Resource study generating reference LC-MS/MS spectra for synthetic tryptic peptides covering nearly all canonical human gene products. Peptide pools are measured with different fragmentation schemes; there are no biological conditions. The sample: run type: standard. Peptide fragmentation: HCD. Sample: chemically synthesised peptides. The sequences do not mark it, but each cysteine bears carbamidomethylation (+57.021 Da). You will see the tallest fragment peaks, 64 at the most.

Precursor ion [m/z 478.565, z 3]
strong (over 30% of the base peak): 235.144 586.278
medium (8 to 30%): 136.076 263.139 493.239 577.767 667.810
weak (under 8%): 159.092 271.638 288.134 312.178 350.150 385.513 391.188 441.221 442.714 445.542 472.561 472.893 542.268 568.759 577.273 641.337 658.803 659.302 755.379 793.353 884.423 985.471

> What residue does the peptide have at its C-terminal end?
Arginine, i.e. R.

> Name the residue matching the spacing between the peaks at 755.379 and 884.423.
Observed 129.044, residue mass 129.043, matched to glutamate (E).

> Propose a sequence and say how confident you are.
VYWTENVTEHR
Confidence: confident

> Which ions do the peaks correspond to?
imm Y = 136.076, imm W = 159.092, a2+ = 235.144, b2+ = 263.139, y4++ = 271.638, int. WT = 288.134, y2+ = 312.178, int. YW = 350.150, y9+++ = 391.188, y3+ = 441.221, y7++ = 442.714, y10+++ = 445.542, p-H2O+++ = 472.561, p-NH3+++ = 472.893, y8++ = 493.239, y4+ = 542.268, y9-H2O++ = 577.273, y9-NH3++ = 577.767, y9++ = 586.278, y5+ = 641.337, y10-H2O++ = 658.803, y10-NH3++ = 659.302, y10++ = 667.810, y6+ = 755.379, b6+ = 793.353, y7+ = 884.423, y8+ = 985.471